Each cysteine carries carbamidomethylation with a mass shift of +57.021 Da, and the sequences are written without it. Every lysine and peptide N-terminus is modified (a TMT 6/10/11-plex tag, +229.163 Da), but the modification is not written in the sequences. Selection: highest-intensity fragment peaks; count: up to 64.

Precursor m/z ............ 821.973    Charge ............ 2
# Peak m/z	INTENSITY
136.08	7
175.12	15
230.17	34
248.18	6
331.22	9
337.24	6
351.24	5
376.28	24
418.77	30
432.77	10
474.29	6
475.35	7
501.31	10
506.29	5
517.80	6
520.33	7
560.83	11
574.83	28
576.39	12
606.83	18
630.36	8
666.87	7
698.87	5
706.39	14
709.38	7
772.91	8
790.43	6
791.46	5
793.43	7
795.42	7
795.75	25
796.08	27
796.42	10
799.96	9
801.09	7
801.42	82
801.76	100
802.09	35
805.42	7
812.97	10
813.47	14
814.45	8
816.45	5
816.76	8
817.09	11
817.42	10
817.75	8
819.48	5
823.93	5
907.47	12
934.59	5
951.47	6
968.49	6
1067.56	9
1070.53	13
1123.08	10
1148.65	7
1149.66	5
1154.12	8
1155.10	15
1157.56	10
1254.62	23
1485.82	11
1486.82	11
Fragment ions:
ion	m/z
y1	376.28
y2	475.35
y3	576.39
y7	934.59
y9	1149.66
b1	331.22
b4	709.38
b7	968.49
b8	1067.56
b7-NH3	951.47
p-H2O++	812.97
p-NH3++	813.47
imm Y	136.08
tag ion	230.17
Interpretation: TYNTTSAVTVK
Confidence: favoured, 80%
Other contenders: another sequence or form (outside chance, 20%)
Precursor neutral mass: 1641.931 Da

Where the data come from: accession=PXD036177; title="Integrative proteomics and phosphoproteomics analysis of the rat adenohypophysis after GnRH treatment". The analysed material came from Rattus norvegicus. Recorded for this sample: material: adenohypophysis; multiplexed conditions: negative control and GnRH (gonadorelin) treated. Proteins were proteolysed with trypsin. Fragmentation by HCD; spectra measured on Q Exactive HF.